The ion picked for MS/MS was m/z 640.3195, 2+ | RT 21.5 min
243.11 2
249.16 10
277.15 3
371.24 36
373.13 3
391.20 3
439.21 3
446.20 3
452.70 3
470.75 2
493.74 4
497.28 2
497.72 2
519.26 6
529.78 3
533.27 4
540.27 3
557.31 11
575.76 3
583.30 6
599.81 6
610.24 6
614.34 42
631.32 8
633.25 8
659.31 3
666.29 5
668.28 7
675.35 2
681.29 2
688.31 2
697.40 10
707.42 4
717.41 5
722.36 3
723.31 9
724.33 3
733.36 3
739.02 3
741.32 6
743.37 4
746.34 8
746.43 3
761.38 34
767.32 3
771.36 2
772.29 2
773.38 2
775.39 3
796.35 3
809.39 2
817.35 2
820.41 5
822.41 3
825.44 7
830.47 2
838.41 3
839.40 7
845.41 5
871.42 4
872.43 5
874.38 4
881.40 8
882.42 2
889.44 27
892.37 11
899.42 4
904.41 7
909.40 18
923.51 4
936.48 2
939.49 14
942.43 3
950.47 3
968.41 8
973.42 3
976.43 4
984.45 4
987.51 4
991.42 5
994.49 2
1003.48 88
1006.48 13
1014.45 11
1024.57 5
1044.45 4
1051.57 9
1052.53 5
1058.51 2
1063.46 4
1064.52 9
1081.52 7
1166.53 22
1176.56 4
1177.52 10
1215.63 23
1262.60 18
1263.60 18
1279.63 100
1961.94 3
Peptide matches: {"LYNQM(+15.99)GWPVR": 0.99}
Mods: oxidation on M5
Precursor mass error: +5.1 ppm
Matched intensity: 54%
Cleavages seen: 7 of 9
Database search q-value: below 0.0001
Precursor neutral mass: 1278.624 Da
Order not fixed by the main ion series: P8-R10
Interpreted peaks: 249.16: a2, 277.15: b2, 371.24: y3, 391.20: b3, 493.74: y8-NH3^2, 519.26: b4, 614.34: y5, 631.32: precursor-H2O^2, 659.31: b6-CH4SO, 666.29: b5, 723.31: b6, 761.38: y6, 825.44: y7-CH4SO, 881.40: a7, 889.44: y7, 892.37: b7-NH3, 909.40: b7, 939.49: y8-CH4SO, 1003.48: y8, 1166.53: y9, 1279.63: precursor

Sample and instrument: Sample species: Phytophthora nicotianae. Experimental condition: material: zoospore flagella membrane fraction; time: zoospore stage; medium: V8 liquid medium, then 2% water agar for 7 days, zoospores released in water; extract: membrane-enriched (Mem-PER), SDS-PAGE gel band in-gel tryptic digest. The sample was digested using trypsin. Instrument of acquisition: timsTOF Pro.